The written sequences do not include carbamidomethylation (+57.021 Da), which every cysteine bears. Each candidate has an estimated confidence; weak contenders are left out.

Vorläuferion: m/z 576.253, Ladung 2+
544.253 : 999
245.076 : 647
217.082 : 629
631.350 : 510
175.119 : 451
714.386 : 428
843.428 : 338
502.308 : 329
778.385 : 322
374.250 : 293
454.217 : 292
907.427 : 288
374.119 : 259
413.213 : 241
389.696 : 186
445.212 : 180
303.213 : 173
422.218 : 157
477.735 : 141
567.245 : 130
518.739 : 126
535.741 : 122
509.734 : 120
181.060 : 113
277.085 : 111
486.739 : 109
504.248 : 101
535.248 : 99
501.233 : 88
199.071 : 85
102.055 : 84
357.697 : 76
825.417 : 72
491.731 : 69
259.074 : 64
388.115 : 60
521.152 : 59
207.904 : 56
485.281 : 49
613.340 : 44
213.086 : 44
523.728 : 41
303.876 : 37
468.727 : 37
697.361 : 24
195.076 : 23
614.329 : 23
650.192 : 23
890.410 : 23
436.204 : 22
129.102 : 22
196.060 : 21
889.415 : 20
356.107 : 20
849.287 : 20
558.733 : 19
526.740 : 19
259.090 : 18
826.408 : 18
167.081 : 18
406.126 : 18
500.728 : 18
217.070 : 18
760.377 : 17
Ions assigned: 102.055 (Imm-E) | 175.119 (y1) | 217.082 (a2) | 245.076 (b2) | 259.074 (EM(+15.99)-H2O internal) | 259.090 (EE internal) | 277.085 (EM(+15.99) internal) | 303.213 (y2) | 356.107 (b3-H2O) | 357.697 (y6-CH4SO 2+) | 374.119 (b3) | 374.250 (y3) | 388.115 (EEM(+15.99)-H2O internal) | 389.696 (y6 2+) | 406.126 (EEM(+15.99) internal) | 422.218 (y7-CH4SO 2+) | 445.212 (y7-H2O 2+) | 454.217 (y7 2+) | 485.281 (y4-NH3) | 486.739 (y8-CH4SO 2+) | 502.308 (y4) | 509.734 (y8-H2O 2+) | 518.739 (y8 2+) | 521.152 (b4) | 544.253 (precursor-CH4SO 2+) | 567.245 (precursor-H2O 2+) | 613.340 (y5-H2O) | 614.329 (y5-NH3) | 631.350 (y5) | 650.192 (b5) | 714.386 (y6-CH4SO) | 760.377 (y6-H2O) | 778.385 (y6) | 843.428 (y7-CH4SO) | 849.287 (b7) | 889.415 (y7-H2O) | 890.410 (y7-NH3) | 907.427 (y7)
Likeliest peptide: DEEM(+15.99)EQAKR, probability 99%
Theoretical neutral mass: 1150.4925 Da | Neutral mass: 1150.491 Da | Stretches of unproven order: none

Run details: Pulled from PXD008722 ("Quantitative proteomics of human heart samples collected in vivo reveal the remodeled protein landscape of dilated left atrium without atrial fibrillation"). Organism of origin: Homo sapiens. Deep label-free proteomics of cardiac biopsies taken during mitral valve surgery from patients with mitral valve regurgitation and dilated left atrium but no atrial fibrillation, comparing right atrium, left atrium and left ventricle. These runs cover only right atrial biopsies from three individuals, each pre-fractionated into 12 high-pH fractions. Experimental condition: material: right atrium biopsy; clinical group: mitral valve regurgitation; fraction: 2. The protease used was trypsin. Acquisition details: instrument Q Exactive, fragmentation HCD.